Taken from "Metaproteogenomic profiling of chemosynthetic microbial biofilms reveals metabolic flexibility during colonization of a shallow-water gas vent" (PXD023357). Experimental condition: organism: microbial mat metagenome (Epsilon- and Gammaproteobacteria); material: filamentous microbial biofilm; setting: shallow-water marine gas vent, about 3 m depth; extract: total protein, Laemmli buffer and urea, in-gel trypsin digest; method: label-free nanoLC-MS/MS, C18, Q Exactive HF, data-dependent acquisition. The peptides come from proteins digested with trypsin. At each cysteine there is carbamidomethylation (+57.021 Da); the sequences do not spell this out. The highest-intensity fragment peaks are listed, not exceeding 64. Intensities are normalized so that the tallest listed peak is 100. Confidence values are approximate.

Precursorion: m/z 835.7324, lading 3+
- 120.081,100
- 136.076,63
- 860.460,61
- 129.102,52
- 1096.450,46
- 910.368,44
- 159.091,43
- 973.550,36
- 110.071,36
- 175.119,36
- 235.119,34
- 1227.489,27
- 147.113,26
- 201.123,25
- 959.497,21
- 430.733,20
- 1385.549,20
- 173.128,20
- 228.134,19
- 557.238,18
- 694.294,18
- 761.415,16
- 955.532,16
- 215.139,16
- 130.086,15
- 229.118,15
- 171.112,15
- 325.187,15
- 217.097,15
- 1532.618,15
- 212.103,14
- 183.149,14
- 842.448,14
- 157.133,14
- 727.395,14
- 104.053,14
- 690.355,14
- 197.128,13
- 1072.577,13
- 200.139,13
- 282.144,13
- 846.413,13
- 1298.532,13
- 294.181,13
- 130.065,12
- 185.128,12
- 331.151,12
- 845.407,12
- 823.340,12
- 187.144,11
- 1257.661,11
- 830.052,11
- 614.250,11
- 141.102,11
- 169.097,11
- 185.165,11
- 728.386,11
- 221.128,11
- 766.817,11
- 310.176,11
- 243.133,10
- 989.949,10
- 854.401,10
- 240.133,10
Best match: HPNIVELGIFSAMWSEHCSYK - 80%; alternatively HPNIVEIGIFSAMWSEHCSYK - 10%
Neutral mass: 2504.175 Da
Fragment assignments (top candidate): y1 +K at 147.113; y2 +Y at 310.176; y4 +CS at 557.238; y5 +H at 694.294; y6 +E at 823.340; y7 +S at 910.368; y8 +W at 1096.450; y9 +M at 1227.489; y9²⁺ at 614.250; y10 +A at 1298.532; y11 +S at 1385.549; y12 +F at 1532.618; y12²⁺ at 766.817; b2 +HP at 235.119; b6 at 690.355; b8 +LG at 860.460; b8²⁺ at 430.733; b9 +I at 973.550; y1-H2O at 129.102; y1-NH3 at 130.086; b3-H2O at 331.151; b8-H2O at 842.448; b9-H2O at 955.532; precursor-NH3³⁺ at 830.052; int LG at 171.112; int NI-CO at 200.139; int VE-CO at 201.123; int PN at 212.103; int EL-CO at 215.139; int NI at 228.134; int VE at 229.118; int EL at 243.133; int PNI at 325.187; imm(M) at 104.053; imm(H) at 110.071; imm(F) at 120.081; imm(Y) at 136.076; imm(W) at 159.091